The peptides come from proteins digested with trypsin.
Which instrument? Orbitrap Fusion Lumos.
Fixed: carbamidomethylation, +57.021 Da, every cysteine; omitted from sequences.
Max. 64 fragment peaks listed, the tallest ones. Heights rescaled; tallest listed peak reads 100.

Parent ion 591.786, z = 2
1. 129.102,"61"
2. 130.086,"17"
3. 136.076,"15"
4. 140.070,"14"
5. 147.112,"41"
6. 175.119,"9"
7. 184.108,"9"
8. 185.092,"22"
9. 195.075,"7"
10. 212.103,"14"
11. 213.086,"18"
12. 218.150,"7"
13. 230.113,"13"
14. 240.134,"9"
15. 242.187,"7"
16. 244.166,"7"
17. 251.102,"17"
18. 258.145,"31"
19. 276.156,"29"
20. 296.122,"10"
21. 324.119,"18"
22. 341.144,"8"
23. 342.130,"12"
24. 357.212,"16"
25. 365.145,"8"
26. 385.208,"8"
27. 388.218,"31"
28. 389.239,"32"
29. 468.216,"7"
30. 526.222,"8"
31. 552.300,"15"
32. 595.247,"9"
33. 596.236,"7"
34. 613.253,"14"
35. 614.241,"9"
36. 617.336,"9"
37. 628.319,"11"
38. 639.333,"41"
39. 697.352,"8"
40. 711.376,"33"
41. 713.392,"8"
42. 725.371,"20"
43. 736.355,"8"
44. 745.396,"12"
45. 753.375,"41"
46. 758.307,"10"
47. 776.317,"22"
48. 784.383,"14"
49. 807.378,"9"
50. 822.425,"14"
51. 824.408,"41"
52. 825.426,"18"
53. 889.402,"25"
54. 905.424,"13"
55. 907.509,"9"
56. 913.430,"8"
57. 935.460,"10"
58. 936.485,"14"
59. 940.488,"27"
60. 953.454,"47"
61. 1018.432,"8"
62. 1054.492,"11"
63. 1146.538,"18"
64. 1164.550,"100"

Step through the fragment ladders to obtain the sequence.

The precursor appears at m/z 591.786 with charge 2+; its neutral mass is 1181.557 Da.

y series, read from the C-terminus, beginning at water plus a proton (19.018):
y1 147.112: +128.094 = K
y2 276.156: +129.044 = E
y3 389.239: +113.083 = L/I
y4 552.300: +163.061 = Y
y5 639.333: +87.033 = S
y6 753.375: +114.042 = N
y7 824.408: +71.033 = A
y8 953.454: +129.046 = E
y9 1054.492: +101.038 = T
Subtract the last y ion from the whole peptide (MH+): 128.07 = Q

Sequence matched: QTEANSYLEK (theoretical mass 1181.556 Da). These steps cannot tell L from I.

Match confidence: 99%
Peak labels:
147.112  y1+
276.156  y2+
389.239  y3+
552.300  y4+
639.333  y5+
753.375  y6+
824.408  y7+
953.454  y8+
1054.492  y9+
230.113  b2+
129.102  y1-H2O+
130.086  y1-NH3+
258.145  y2-H2O+
736.355  y6-NH3+
807.378  y7-NH3+
212.103  b2-H2O+
213.086  b2-NH3+
341.144  b3-H2O+
342.130  b3-NH3+
526.222  b5-H2O+
613.253  b6-H2O+
614.241  b6-NH3+
776.317  b7-H2O+
889.402  b8-H2O+
1018.432  b9-H2O+
251.102  SY internal
365.145  NSY internal
136.076  immonium Y